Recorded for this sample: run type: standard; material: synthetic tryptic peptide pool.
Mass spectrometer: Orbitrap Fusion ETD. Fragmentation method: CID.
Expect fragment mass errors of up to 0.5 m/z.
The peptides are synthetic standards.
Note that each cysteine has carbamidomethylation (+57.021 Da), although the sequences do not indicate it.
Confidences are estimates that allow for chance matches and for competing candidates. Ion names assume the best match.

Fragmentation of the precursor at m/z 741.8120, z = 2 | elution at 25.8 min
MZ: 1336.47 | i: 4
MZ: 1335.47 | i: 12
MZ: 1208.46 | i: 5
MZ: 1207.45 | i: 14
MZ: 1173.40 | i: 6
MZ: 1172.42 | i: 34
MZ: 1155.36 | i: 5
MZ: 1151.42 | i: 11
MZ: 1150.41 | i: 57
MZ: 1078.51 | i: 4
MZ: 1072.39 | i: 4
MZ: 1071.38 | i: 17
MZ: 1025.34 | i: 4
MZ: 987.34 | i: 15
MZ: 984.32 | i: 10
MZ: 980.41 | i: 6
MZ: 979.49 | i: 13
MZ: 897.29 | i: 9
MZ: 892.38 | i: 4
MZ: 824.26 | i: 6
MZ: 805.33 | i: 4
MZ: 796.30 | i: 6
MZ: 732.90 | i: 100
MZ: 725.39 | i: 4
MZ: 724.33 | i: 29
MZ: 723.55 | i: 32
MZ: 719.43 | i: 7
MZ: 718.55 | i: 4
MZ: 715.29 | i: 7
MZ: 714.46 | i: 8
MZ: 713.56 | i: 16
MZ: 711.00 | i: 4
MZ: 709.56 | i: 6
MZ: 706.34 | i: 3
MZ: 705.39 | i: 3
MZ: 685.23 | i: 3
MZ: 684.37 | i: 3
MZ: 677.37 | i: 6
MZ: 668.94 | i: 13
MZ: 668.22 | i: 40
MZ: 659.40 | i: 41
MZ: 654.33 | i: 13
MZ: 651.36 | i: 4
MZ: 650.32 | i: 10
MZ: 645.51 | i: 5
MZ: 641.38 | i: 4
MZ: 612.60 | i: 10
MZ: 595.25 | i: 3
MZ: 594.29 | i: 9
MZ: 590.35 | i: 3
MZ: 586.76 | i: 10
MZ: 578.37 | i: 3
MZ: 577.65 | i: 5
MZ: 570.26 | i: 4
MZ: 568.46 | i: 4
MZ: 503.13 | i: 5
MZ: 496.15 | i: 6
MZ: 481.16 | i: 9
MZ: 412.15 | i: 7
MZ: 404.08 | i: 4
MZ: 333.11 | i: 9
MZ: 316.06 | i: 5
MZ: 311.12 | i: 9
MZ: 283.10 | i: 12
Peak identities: 333.11 -> y3 +GQE | 496.15 -> y4 +Y | 897.29 -> y7 +THY | 984.32 -> y8 +S | 1071.38 -> y9 +S | 1172.42 -> y10 +T | 586.76 -> y10^2+ | 311.12 -> b2 +FY | 412.15 -> b3 +T | 824.26 -> b7 | 987.34 -> b8 +Y | 1150.41 -> b9 +Y | 1207.45 -> b10 +G | 316.06 -> y3-NH3 | 1155.36 -> y10-NH3 | 481.16 -> b4-H2O | 283.10 -> a2 | 668.22 -> y11^2+ or b11^2+ | 1335.47 -> y11 or b11 | 732.90 -> precursor-H2O^2+ | 1072.39 -> y9 isotope | 1151.42 -> b9 isotope | 1173.40 -> y10 isotope | 1208.46 -> b10 isotope
First choice: FYTSSTHYYGQE [near certain]
Elemental formula: C68H87N15O23
Order not shown by the fragments: F1-Y2, T6-H7, Q11-E12